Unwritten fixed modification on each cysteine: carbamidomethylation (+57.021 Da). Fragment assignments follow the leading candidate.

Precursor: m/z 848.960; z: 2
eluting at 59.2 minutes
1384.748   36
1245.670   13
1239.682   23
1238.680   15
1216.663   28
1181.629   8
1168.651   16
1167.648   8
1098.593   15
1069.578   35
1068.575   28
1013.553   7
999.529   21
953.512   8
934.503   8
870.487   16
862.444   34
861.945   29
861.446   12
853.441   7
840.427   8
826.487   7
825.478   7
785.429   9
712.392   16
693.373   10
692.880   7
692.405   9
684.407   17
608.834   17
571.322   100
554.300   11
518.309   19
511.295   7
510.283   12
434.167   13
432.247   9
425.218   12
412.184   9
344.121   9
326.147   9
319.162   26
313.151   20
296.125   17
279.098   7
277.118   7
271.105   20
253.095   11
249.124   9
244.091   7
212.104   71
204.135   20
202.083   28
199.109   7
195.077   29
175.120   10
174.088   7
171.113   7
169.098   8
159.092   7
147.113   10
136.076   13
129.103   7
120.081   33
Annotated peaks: y1 +K at 147.113; y2 +G at 204.135; y3 +N[+0.9840] at 319.162; y4 +L at 432.247; y6 +FL at 692.405; y11 at 1216.663; y11++ at 608.834; y13 +PA at 1384.748; y13++ at 692.880; b2 +NP at 212.104; b3 +T at 313.151; y1-H2O at 129.103; b2-NH3 at 195.077; b3-NH3 at 296.125; internal-APNE at 412.184; imm(F) at 120.081
Candidates:
* NPTPAPNEALFLLN[+0.9840]GK - confident, 99%
Mods: deamidation on N14; Calculated monoisotopic mass: 1695.8832 Da; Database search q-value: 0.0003; Neutral mass: 1695.905 Da; Order not shown by the fragments: N1-P2, P4-A5, P6-L10, F11-L12

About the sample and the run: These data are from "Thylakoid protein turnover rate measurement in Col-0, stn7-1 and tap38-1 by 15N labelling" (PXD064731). Sample source (organism): Arabidopsis thaliana. The study asks how state transitions affect thylakoid protein turnover in Arabidopsis. In vivo 15N labelling was used to measure turnover rates in wild type Col-0 and in stn7-1 and tap38-1 knockout mutants, which are locked in State I and State II respectively. Only two wild-type runs, at labelling time points T0 and T1, are present here. Sample conditions: strain: Col-0; genotype: wild type; treatment: 15N metabolic labelling. Proteolysis: trypsin. The instrument in this experiment was Orbitrap Exploris 240; ions were fragmented by HCD.